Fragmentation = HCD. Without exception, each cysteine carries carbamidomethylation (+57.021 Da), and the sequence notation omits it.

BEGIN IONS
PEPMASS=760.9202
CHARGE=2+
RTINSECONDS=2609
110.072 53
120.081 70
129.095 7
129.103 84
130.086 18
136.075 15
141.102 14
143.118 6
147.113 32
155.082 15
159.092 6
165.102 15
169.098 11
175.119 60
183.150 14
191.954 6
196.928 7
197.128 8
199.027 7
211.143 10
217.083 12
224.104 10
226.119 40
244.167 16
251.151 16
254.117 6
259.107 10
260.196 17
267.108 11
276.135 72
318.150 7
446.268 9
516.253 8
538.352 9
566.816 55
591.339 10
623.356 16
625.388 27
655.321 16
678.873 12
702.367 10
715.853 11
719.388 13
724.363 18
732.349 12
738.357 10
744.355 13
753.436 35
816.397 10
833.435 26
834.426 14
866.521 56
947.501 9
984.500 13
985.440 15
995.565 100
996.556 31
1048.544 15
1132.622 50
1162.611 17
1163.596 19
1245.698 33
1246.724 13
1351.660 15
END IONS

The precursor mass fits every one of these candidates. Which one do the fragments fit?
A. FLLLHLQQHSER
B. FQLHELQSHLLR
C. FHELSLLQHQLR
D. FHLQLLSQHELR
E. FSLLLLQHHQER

FQLHELQSHLLR, labeled B. Tally of matched b and y ions: 1 for A, 11 for B, 1 for C, 2 for D and 1 for E.

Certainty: confident, 99%
Assignments:
- immonium H, 110.072
- immonium F, 120.081
- y1, 175.119
- int(LH), 251.151
- b2-NH3, 259.107
- int(HE), 267.108
- b2, 276.135
- y4, 538.352
- y9^2, 566.816
- y10^2, 623.356
- b5, 655.321
- y11-NH3^2, 678.873
- y6, 753.436
- y7, 866.521
- y8, 995.565
- y9, 1132.622
- y10, 1245.698